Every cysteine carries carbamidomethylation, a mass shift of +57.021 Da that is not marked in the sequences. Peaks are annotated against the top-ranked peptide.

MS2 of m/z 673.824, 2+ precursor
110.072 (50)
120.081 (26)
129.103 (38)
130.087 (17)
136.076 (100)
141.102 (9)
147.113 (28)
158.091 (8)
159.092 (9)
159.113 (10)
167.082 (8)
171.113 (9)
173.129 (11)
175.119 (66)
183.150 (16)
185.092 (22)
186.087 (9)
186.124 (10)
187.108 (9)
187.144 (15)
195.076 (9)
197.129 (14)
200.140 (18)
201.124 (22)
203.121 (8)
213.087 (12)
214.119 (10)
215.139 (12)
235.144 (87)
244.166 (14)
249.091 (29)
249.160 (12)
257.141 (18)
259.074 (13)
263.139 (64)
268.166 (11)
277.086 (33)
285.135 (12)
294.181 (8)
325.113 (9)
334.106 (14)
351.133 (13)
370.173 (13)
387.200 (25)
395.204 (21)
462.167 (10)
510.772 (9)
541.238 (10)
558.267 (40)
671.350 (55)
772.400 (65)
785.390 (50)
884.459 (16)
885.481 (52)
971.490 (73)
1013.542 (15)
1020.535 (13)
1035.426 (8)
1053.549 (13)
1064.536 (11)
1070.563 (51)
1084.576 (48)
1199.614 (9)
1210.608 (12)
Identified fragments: 136.076 immonium Y, 175.119 y1, 772.400 y6, 671.350 y5, 885.481 y7, 1070.563 y9, 558.267 y4, 277.086 b2, 249.091 a2, 395.204 y3, 1013.542 y8, 334.106 b3, 259.074 b2-H2O, 213.087 b2-CH4SO, 541.238 y4-NH3, 462.167 b4, 1199.614 y10, 158.091 y1-NH3
Putative peptide: M(+15.99)EGQLTIYGYR
How sure: 0.99
Formula: C59H91N15O19S; Explained intensity: 39%; Bonds covered: 9 of 10; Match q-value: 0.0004; Residues the ladder does not order: G9-Y10

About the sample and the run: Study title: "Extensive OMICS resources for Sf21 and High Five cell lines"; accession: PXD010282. Organisms in this study: Spodoptera frugiperda and Trichoplusia ni. Sample details: strain: Sf21; material: cells; extract: tryptic peptides, high pH reversed-phase prefractionated; method: MaxQuant Andromeda peak list, HCD FTMS. The proteins had been digested by trypsin. Multiply charged fragments may be listed at their singly charged m/z, since the data were charge-deconvoluted.